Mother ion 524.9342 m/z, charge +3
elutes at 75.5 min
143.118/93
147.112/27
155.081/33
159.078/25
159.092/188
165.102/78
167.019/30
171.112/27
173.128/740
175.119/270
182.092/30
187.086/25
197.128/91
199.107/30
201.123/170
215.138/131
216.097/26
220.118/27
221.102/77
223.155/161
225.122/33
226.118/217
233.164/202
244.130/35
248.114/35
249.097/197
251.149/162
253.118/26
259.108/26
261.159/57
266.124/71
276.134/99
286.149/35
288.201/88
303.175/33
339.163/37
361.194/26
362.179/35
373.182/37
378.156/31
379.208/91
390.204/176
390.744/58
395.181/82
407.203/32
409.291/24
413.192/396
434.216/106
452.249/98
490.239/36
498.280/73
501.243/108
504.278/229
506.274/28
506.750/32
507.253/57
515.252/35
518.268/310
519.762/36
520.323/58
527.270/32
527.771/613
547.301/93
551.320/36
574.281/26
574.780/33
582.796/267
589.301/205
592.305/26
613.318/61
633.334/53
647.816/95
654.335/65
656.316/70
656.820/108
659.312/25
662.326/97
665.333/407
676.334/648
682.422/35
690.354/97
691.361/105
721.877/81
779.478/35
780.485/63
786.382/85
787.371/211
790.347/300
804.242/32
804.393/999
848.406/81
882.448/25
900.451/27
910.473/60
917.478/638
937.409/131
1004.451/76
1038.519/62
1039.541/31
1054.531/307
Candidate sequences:
- [Carbamyl]-SIFQHIQSAQSQR (confidence 0.90)
Monoisotopic mass: 1571.7805 Da
Share of listed intensity explained: 59%
Observed mass: 1571.781 Da
Stretches of unproven order: F3-Q4
Explained peaks: 175.12 = y1; 216.10 = QS internal; 223.16 = HI-CO internal; 226.12 = b2-H2O; 233.16 = IF-CO internal; 244.13 = b2; 251.15 = HI internal; 261.16 = IF internal; 266.12 = QH internal; 276.13 = FQ internal; 286.15 = y2-NH3; 303.18 = y2; 373.18 = b3-H2O; 379.21 = QHI internal; 390.20 = y3; 413.19 = FQH internal; 501.24 = b4-H2O; 518.27 = y4; 527.77 = y9++; 582.80 = y10-H2O++; 589.30 = y5; 656.32 = b5; 656.82 = y11-NH3++; 659.31 = y6-NH3; 665.33 = y11++; 676.33 = y6; 721.88 = y12++; 786.38 = y7-H2O; 787.37 = y7-NH3; 804.39 = y7; 900.45 = y8-NH3; 917.48 = y8; 1054.53 = y9

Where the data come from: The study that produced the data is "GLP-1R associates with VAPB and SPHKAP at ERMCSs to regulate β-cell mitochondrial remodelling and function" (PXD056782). Sample organism: Rattus norvegicus. The sample was digested using trypsin. Peptides were fragmented with HCD and the spectra were recorded on Q Exactive.